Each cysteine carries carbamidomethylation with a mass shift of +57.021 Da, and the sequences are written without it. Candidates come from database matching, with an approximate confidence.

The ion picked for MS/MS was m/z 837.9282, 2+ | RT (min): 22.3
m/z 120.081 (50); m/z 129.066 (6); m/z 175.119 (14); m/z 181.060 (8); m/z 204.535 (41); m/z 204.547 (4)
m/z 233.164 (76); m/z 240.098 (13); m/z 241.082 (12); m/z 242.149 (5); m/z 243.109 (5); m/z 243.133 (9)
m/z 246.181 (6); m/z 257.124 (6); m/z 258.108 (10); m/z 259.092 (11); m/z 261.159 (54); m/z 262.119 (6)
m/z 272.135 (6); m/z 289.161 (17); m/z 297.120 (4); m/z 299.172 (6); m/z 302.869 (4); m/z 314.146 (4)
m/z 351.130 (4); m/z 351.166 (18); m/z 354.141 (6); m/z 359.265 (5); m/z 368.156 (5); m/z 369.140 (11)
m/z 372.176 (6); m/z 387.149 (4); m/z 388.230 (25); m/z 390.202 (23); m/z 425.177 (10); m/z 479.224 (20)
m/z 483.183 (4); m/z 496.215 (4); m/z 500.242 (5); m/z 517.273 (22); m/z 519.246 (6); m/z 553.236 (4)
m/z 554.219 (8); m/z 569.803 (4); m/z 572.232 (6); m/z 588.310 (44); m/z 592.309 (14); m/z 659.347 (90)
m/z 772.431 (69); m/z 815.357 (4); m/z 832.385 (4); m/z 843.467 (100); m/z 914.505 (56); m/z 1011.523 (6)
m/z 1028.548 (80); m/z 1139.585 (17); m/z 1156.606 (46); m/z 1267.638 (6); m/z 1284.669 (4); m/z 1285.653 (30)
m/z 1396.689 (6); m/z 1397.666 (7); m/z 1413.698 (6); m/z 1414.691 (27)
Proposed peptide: FLEQ(+0.98)QNAALAAEVNR
Est. probability: 0.99
Next best: none
Precursor error: +2.7 ppm
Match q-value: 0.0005
From protein: Desmin (Des, P31001)
Neutral mass: 1673.842 Da
Fragment assignments: 120.081 imm F; 175.119 y1; 233.164 a2; 241.082 EQ(+0.98)-18 internal; 243.109 QN internal; 243.133 LE internal; 257.124 NAA internal; 258.108 Q(+0.98)Q internal; 259.092 EQ(+0.98) internal; 261.159 b2; 272.135 y2-17; 289.161 y2; 314.146 QNA internal; 369.140 EQ(+0.98)Q-18 internal; 372.176 LEQ(+0.98) internal; 387.149 EQ(+0.98)Q internal; 388.230 y3; 390.202 b3; 500.242 y4-17; 517.273 y4; 519.246 b4; 569.803 y11-18^2+; 588.310 y5; 659.347 y6; 772.431 y7; 815.357 b7-17; 832.385 b7; 843.467 y8; 914.505 y9; 1011.523 y10-17; 1028.548 y10; 1139.585 y11-17; 1156.606 y11; 1267.638 y12-18; 1285.653 y12; 1396.689 y13-18; 1397.666 y13-17; 1414.691 y13

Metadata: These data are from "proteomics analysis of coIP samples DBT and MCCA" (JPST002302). Source organism: Mus musculus. Sample details: treatment: IgG control pull-down. Proteolytic enzyme: trypsin. MS/MS on Q Exactive, fragmentation by HCD.